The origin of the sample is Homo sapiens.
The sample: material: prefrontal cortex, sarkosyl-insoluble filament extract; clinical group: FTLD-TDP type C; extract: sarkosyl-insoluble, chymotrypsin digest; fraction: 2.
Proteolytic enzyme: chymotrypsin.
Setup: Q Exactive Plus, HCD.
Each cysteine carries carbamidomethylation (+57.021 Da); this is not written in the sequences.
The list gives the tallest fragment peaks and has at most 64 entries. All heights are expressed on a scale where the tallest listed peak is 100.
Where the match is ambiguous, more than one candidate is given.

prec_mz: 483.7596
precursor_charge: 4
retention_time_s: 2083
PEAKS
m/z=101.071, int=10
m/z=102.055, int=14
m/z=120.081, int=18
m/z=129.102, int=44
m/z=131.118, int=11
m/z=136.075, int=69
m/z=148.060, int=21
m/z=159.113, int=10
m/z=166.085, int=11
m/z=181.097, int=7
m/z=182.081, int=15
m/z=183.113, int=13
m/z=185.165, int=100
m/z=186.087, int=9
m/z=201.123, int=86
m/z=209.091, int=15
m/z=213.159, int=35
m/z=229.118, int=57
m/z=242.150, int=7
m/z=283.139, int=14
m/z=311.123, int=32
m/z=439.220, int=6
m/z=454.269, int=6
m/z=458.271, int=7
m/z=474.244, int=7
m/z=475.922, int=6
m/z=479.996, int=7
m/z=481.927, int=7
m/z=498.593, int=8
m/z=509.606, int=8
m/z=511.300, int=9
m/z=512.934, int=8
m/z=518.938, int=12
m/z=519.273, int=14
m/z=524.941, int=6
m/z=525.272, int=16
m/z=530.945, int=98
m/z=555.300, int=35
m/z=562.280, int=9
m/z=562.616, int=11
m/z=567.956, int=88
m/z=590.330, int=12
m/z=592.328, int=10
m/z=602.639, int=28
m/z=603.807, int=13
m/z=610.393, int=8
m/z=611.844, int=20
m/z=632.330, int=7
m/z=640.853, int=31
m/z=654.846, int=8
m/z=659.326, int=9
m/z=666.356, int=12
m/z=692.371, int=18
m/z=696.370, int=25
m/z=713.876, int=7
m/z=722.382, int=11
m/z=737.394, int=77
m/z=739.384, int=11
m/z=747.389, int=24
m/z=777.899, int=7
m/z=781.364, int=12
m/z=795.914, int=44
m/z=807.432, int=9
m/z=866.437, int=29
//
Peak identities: 148.06 y1 +E, 311.12 y2 +Y, 439.22 y3 +K, 590.33 y10++, 654.85 y11++ +E, 747.39 y13++ +GQ, 498.59 y13+++, 795.91 y14++ +P, 530.95 y14+++, 213.16 b2 +IV, 185.17 a2, 283.14 int(PGQ), 101.07 immonium Q, 102.06 immonium E, 136.08 immonium Y
Putative peptide: IVEPGQEAKRGINTKYE (prob. 99%)
PTMs: none | Elemental formula: C84H138N24O28 | Monoisotopic mass: 1931.0112 Da | Precursor error: -1.0 ppm | Cleavages seen: 8 of 16 | Measured neutral mass: 1931.009 Da | Order not shown by the fragments: I1-V2, G5-Q6, A8-T14